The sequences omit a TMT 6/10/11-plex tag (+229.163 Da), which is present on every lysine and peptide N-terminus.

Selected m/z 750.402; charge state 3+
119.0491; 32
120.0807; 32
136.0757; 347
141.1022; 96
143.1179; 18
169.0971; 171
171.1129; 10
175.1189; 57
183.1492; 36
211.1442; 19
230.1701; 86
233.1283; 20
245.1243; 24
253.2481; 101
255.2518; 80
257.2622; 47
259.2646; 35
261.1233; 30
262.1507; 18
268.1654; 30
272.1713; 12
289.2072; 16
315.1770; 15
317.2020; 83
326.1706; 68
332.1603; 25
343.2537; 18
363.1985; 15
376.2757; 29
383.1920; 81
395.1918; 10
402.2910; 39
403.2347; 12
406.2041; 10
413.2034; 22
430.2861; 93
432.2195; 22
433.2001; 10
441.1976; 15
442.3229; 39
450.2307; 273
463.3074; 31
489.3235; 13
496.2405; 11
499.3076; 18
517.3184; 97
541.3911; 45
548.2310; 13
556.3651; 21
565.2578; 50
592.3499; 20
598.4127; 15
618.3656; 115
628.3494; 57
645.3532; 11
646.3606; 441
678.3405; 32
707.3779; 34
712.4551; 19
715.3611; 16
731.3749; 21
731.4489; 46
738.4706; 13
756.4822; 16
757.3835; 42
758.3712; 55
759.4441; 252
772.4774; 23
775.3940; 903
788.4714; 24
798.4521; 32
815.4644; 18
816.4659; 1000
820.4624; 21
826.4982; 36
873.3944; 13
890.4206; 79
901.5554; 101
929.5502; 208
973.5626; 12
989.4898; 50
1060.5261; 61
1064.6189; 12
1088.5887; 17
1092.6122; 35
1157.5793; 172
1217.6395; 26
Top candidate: SISELGIYPAVDPLDSTSR
Match probability: 99%
Alternative assignments: none in contention
PTMs: only the fixed ones
Molecular formula: C96[13C]4H162N23[15N]O34
Intensity explained: 86%
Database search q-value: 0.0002
Protein's organism: Pisum sativum
Fragment matches:
175.12 y1
262.15 y2
363.20 y3
450.23 y4
565.26 y5
678.34 y6
775.39 y7
890.42 y8
989.49 y9
1060.53 y10
1157.58 y11
317.20 b1
430.29 b2
517.32 b3
646.36 b4
759.44 b5
816.47 b6
929.55 b7
1092.61 b8
245.12 y2-NH3
432.22 y4-H2O
433.20 y4-NH3
548.23 y5-NH3
757.38 y7-H2O
758.37 y7-NH3
873.39 y8-NH3
499.31 b3-H2O
628.35 b4-H2O
798.45 b6-H2O
289.21 a1
402.29 a2
489.32 a3
618.37 a4
731.45 a5
788.47 a6
901.56 a7
1064.62 a8
141.10 internal PA-CO
143.12 internal LG-CO
169.10 internal PA
171.11 internal LG
183.15 internal PL-CO
211.14 internal PL
233.13 internal YP-CO
261.12 internal YP
268.17 internal PAV
326.17 internal DPL
332.16 internal YPA
383.19 internal PAVD
413.20 internal PLDS
441.20 internal DPLD
136.08 immonium Y
230.17 cleaved tag

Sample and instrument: The sample was obtained from Lathyrus oleraceus subsp. oleraceus. Conditions of this sample: material: seed protein isolate. The peptides result from digestion with trypsin. Tandem mass spectra were obtained on Q Exactive.